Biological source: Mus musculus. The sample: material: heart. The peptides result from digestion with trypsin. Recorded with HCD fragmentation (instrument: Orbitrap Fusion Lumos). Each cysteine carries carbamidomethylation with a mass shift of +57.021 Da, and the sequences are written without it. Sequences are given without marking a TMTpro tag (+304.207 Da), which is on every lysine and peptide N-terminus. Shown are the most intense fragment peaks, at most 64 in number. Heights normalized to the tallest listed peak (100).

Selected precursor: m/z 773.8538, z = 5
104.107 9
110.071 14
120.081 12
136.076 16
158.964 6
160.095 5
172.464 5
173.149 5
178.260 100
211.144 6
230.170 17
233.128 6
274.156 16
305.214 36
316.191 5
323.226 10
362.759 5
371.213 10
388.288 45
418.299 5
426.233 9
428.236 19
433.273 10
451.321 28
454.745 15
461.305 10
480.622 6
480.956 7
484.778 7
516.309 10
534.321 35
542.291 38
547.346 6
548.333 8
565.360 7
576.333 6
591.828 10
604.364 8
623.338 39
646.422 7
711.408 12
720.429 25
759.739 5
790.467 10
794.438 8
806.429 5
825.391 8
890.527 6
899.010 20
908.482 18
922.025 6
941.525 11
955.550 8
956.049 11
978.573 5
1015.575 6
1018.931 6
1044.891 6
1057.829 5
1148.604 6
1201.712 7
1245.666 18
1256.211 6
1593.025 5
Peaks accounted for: imm(Y) at 136.076, whole tag at 305.214, b2 at 433.273, y1 at 451.321, b3-H2O at 516.309, b3 at 534.321, y2 at 548.333, internal GGVK at 646.422, y3 at 711.408, b9(2+) at 720.429, internal KLED at 790.467, b5 at 794.438, b17(3+) at 890.527, b12(2+) at 899.010, b7 at 908.482, y11(2+) at 922.025, b13(2+) at 955.550, b13(2+)+i at 956.049, y12(2+) at 978.573
Candidate sequences:
1. GATPYGGVKLEDLIVKDGLTDVYN(-nh3)K | outside chance, 35%
2. another sequence or form | favoured, 65%